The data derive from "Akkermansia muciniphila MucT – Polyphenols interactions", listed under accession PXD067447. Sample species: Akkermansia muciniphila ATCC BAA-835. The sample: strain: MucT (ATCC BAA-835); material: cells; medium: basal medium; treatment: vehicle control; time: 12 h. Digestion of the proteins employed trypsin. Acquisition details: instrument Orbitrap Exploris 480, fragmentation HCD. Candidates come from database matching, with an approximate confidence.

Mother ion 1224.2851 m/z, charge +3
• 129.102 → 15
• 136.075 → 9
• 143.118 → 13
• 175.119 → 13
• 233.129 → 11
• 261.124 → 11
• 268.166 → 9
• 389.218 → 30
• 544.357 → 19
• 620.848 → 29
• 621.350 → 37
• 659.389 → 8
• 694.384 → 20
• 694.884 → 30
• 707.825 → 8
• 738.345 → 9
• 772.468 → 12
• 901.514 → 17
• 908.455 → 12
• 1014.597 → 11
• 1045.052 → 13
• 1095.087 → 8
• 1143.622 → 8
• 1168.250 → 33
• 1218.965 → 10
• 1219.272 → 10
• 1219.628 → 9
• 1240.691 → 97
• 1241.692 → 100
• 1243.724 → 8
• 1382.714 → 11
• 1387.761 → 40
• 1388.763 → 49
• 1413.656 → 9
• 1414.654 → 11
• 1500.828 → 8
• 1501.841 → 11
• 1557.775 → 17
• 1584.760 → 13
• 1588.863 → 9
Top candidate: GLPYKSFDGNGNYAVGISDQSIFPEIELDQIKR (90%)
PTMs: none | Theoretical neutral mass: 3669.8315 Da | Mass error: +0.5 ppm | Intensity explained: 79% | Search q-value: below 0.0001 | Protein: Large ribosomal subunit protein uL5 (rplE, B2UQM3) | Protein's organism: Akkermansia muciniphila | Precursor neutral mass: 3669.833 Da
Assigned peaks: 175.119 y1, 544.357 y4, 659.389 y5, 772.468 y6, 901.514 y7, 1014.597 y8, 1143.622 y9, 1240.691 y10, 620.848 y10^2, 1387.761 y11, 694.384 y11^2, 1500.828 y12, 268.166 b3, 908.455 b8, 1413.656 b13, 143.118 a2, 233.129 PY-CO internal, 261.124 PY internal, 389.218 PYK internal, 738.345 PYKSFD internal, 136.075 immonium Y, 621.350 y10^2 13C, 694.884 y11^2 13C, 1241.692 y10 13C, 1388.763 y11 13C, 1414.654 b13 13C, 1501.841 y12 13C